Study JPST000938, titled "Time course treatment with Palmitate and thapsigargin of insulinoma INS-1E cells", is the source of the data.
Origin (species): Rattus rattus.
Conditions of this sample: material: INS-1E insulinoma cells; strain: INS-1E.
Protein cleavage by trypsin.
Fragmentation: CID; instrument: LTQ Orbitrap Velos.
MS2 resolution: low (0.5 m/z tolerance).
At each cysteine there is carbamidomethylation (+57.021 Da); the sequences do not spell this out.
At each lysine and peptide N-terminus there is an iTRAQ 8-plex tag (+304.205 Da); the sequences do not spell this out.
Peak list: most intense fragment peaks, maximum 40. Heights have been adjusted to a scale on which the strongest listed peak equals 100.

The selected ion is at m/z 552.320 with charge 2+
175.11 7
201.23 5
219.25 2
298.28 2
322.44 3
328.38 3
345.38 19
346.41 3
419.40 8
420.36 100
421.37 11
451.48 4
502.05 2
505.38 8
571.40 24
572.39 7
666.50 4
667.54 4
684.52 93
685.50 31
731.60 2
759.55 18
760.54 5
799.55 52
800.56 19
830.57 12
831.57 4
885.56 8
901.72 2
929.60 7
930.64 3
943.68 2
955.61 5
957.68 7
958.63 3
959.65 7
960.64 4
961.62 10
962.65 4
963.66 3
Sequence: DLPEAVR
Match confidence: confident, 99%
Other possibilities: none close
Explained peaks:
y1 175.11
y3-NH3 328.38
y3 345.38
b1 420.36
b1 isotope 421.37
a2 505.38
y5 571.40
y5 isotope 572.39
y6-H2O 666.50
y6 684.52
y6 isotope 685.50
a4 731.60
b4 759.55
b4 isotope 760.54
b5 830.57
b5 isotope 831.57
a6 901.72
b6 929.60
b6 isotope 930.64